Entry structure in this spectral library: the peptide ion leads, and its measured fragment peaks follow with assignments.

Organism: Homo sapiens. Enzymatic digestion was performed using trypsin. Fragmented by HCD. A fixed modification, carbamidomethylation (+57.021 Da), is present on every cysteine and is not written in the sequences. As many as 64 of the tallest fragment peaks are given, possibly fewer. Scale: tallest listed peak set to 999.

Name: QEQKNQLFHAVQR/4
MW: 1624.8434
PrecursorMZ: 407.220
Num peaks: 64
110.072 546 immonium H
120.082 242 immonium F
122.082 89
129.066 41
129.103 309
130.087 40
136.076 159
143.119 129 int. AV-CO
147.113 82
158.093 42 y1-NH3
171.113 41 int. AV
171.150 253
175.120 398 y1
195.077 121
197.129 67
201.124 171
209.106 75 int. HA
212.104 122
213.088 87
215.140 35
226.082 34
233.166 34
234.146 43
240.099 139 b2-H2O
240.134 132
241.082 130 b2-NH3
243.110 73 int. NQ
257.141 67 int. FH-CO
268.110 43
285.135 202 int. FH
286.152 117 y2-NH3
290.163 34
297.139 116
303.179 191 y2
305.676 400 y5++
337.152 36
340.145 80
349.186 68
354.181 38
361.690 39
368.157 127 b3-H2O
369.863 41
379.208 131 y6++
402.247 444 y3
436.225 72
452.727 70
456.259 39 y4-NH3
473.286 999 y4
481.263 36
488.284 34
490.776 82
491.267 104 y8-NH3++
496.258 34 b4-H2O
509.252 35
570.337 107
573.285 40
610.346 418 y5
644.327 137
654.297 36
727.357 44
757.418 213 y6
767.396 44
791.362 42
870.492 38 y7
Reliability: 99%

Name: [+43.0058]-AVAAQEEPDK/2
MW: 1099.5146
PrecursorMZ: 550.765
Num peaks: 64
84.081 98 immonium K-NH3
86.097 879
87.056 97 a1
89.071 118
101.071 78 immonium Q
102.055 106 immonium E
110.072 284
112.088 88
115.050 409 b1
115.087 126
123.531 77
127.086 129
129.102 313 y1-H2O
130.086 121 y1-NH3
143.118 297
147.113 346 y1
155.082 95
167.093 74
171.113 304
175.119 314
183.076 125
185.165 286
186.123 288 a2
200.103 303
201.123 304
214.119 999 b2
226.120 83
229.119 314
237.134 85
239.094 348
242.150 260 int. VAA
280.142 251
285.156 616 b3
304.161 74
321.575 77
341.180 84 y3-H2O
359.193 591 y3
364.168 94 y6-H2O++
365.676 96
369.124 87
399.940 83
407.723 117
480.703 488
488.233 90 y4
490.241 105
515.900 74
576.250 88
604.305 274
615.293 114
617.276 111 y5
622.797 321
633.282 460
653.334 87
704.328 123
724.276 146
730.345 140
745.332 359 y6
778.611 87
803.377 106
814.424 82
816.368 749 y7
823.338 117
874.421 463
887.405 733 y8
Reliability: 99%